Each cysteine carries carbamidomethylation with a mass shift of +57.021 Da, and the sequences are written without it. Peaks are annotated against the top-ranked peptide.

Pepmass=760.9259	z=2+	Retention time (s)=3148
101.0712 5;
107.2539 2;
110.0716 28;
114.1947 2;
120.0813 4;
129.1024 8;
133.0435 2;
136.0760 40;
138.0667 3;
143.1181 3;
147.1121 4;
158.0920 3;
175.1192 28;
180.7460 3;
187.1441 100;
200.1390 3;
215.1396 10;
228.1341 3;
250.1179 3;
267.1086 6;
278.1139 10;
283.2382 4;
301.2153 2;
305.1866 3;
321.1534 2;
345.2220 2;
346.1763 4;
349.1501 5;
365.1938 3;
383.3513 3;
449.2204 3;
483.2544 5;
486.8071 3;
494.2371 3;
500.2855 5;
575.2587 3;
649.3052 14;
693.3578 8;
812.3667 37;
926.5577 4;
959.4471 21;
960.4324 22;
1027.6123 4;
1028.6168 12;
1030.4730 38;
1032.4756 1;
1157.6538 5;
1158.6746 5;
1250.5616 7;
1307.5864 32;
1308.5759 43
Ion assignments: 175.1192 [y1 +R], 500.2855 [y4 +PLD], 926.5577 [y8], 1027.6123 [y9 +T], 228.1341 [b2 +NL], 365.1938 [b3 +H], 494.2371 [b4 +E], 158.0920 [y1-NH3], 483.2544 [y4-NH3], 200.1390 [a2], 110.0716 [imm. H]
Hits:
- NLHETVLTLPLDR (99%)
Calculated mass: 1519.8358 Da | Precursor error: +0.9 ppm | Stretches of unproven order: N1-L2, V6-L9, P10-D12

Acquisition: The sample: material: cell pellet. Digestion of the proteins employed trypsin. Instrument for these spectra: Q Exactive.